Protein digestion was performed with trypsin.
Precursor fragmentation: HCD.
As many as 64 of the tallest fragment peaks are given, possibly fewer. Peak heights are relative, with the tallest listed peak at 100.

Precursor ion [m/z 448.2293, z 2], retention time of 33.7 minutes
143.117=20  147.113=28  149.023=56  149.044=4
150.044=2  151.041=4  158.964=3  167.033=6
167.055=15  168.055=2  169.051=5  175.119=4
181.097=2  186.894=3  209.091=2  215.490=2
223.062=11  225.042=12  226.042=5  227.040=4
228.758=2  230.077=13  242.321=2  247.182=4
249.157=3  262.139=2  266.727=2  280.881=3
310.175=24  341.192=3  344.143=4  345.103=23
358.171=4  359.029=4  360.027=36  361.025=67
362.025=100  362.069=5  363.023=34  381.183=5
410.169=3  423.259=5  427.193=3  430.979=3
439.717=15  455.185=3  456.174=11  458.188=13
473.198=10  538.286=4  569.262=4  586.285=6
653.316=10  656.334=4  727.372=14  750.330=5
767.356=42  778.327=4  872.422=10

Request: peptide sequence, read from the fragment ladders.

Precursor m/z 448.2293, charge 2+, neutral mass 894.444 Da.

y series, C-terminal residue first, counted from water plus a proton (19.018):
y1 147.113: +128.095 = K
y2 310.175: +163.062 = Y
y3 423.259: +113.084 = L/I
y4 538.286: +115.027 = D
y5 653.316: +115.030 = D
y6 767.356: +114.040 = N
Last y ion to whole peptide (MH+): 128.10 = K

Reading the b ions from the N-terminus, with a proton (1.007) as the start:
b 358.171: +357.164 = an unread stretch
b 473.198: +115.027 = D
b 586.285: +113.087 = L/I
Last b -> MH+ - H2O (whole peptide): 291.16 = a gap consistent with K + Y

The peptide KNDDLYK is the match, with a theoretical mass of 894.445 Da. The mass differences alone cannot distinguish L from I.

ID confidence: 0.99
Fragment annotation:
767.356,y6
147.113,y1
310.175,y2
345.103,internal NDD
439.717,p-NH3++
458.188,internal NDDL
456.174,b4-NH3
473.198,b4
653.316,y5
586.285,b5
750.330,y6-NH3
423.259,y3
344.143,internal DDL
358.171,b3
538.286,y4
455.185,b4-H2O